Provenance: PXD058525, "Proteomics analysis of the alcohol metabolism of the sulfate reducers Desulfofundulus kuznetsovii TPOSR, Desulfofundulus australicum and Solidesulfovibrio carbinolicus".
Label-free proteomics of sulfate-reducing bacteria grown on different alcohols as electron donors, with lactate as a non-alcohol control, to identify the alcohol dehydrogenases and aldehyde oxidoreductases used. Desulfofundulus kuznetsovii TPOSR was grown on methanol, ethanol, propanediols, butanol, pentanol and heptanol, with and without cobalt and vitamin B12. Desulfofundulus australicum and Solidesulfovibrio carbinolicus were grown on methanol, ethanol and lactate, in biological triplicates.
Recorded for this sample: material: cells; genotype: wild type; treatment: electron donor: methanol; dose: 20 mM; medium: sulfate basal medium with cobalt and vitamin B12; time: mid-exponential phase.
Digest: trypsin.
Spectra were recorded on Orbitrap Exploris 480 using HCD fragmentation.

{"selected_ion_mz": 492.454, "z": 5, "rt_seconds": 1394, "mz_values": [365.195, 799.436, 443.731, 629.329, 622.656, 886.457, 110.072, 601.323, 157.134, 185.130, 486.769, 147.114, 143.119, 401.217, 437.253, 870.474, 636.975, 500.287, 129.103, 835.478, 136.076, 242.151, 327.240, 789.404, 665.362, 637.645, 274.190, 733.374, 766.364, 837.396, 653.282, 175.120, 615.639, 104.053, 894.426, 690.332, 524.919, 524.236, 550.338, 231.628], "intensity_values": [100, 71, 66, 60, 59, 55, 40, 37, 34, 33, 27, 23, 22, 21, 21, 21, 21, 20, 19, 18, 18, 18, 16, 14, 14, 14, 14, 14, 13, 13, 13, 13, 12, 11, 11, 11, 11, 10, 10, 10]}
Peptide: HGLGPM(+15.99)PMRDQLHHGLDLYVR
Match probability: 50%
Next best: HGLGPMPM(+15.99)RDQLHHGLDLYVR, probability 50%
Measured neutral mass: 2457.234 Da
Fragment matches for the first candidate:
imm. M	104.053
imm. H	110.072
imm. Y	136.076
y1	175.120
b5^2	231.628
y2	274.190
b4	365.195
y3	437.253
y8^2	486.769
y4	550.338
b17^3	636.975
y5	665.362
y7	835.478
Probable second peptide in the scan: LAGIEVPER (2+, m/z 492.28): b2 185.130, b3 242.151, y3 401.217, y4 500.287, y5 629.329, y7 799.436, y8 870.474